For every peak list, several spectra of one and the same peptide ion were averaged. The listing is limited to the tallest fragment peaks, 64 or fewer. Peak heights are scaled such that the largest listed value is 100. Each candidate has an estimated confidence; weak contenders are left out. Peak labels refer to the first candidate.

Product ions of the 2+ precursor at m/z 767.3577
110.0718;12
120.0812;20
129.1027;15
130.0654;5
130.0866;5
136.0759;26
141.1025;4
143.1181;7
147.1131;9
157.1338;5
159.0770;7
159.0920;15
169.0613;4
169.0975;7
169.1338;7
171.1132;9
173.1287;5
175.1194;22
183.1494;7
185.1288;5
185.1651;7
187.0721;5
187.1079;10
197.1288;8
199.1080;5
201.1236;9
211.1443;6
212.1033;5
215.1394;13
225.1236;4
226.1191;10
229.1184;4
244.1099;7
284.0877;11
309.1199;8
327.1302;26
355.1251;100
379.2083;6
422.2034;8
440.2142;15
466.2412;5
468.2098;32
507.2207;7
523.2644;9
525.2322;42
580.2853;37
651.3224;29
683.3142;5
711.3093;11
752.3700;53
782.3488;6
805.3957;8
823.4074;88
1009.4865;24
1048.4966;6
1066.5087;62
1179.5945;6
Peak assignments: y1 +R at 175.1194, y3 +GF at 379.2083, y4 +S at 466.2412, y5 +G at 523.2644, y6 +G at 580.2853, y7 +A at 651.3224, y8 +T at 752.3700, y9 +A at 823.4074, y10 +W at 1009.4865, y11 +G at 1066.5087, y12 +L at 1179.5945, b2 +Q[-17.0265]G at 169.0613, b3 +N[+0.9840] at 284.0877, b4 +A at 355.1251, b5 +L at 468.2098, b6 +G at 525.2322, b7 +W at 711.3093, b8 +A at 782.3488, y9-H2O at 805.3957, y11-H2O at 1048.4966, b6-H2O at 507.2207, a4 at 327.1302, a5 at 440.2142, a7 at 683.3142, int LG-CO at 143.1181, int AL-CO at 157.1338, int N[+0.9840]A-CO at 159.0770, int LG at 171.1132, int AL at 185.1288, int N[+0.9840]A at 187.0721, int GW at 244.1099, immonium F at 120.0812, immonium W at 159.0920
Putative peptide: Q[-17.0265]GN[+0.9840]ALGWATAGGSGFR (0.99)
Modifications: cyclisation to pyroglutamate on Q1 and deamidation on N3
Molecular formula: C67H96N20O22
Intensity explained: 78%
Cleavages seen: 13 of 15
Source protein: Small ribosomal subunit protein uS11 (rpsK, P0A7R9)
Position in protein: 38-53

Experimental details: organism=Escherichia coli. Fragmentation by HCD.